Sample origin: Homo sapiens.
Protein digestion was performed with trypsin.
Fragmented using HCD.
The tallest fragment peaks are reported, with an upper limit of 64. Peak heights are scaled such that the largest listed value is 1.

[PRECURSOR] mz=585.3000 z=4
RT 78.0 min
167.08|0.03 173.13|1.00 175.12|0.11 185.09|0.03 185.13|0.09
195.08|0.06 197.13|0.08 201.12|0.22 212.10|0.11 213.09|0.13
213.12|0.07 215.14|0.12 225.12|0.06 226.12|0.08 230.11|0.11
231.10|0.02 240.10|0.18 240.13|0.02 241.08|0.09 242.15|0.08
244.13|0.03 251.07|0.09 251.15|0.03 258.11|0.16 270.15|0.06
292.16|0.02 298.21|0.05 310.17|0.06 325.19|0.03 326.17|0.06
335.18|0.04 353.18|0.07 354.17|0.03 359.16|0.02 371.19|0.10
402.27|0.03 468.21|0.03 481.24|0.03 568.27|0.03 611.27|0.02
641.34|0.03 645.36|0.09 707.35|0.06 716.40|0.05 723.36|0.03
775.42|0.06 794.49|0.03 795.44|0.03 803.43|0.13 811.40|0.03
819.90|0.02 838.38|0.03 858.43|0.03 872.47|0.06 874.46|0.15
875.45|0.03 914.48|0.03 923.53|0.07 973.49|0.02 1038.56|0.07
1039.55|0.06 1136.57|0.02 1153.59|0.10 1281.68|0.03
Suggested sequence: SIQEIQELDKDDESLRKYK picked at isotope +1
Confidence in the match: 35%
Also possible: SIQ[+0.9840]EIQELDKDDESLRKYK, probability 25%; SIQEIQ[+0.9840]ELDKDDESLRKYK, probability 25%
Source protein: Rho GDP-dissociation inhibitor 1 (ARHGDIA, P52565)
Position in protein: 34-52
Protein's organism: Homo sapiens
Precursor neutral mass: 2337.171 Da (M+1 peak)
Annotated peaks (first sequence): y2 (310.17), y6 (794.49), y7 (923.53), y8 (1038.56), y9 (1153.59), y10 (1281.68), y10^2 (641.34), b2 (201.12), y2-H2O (292.16), y9-NH3 (1136.57), y13-NH3^2 (811.40), y14-NH3^2 (875.45), a2 (173.13), IQE-H2O internal (353.18), DKD internal (359.16), IQE internal (371.19)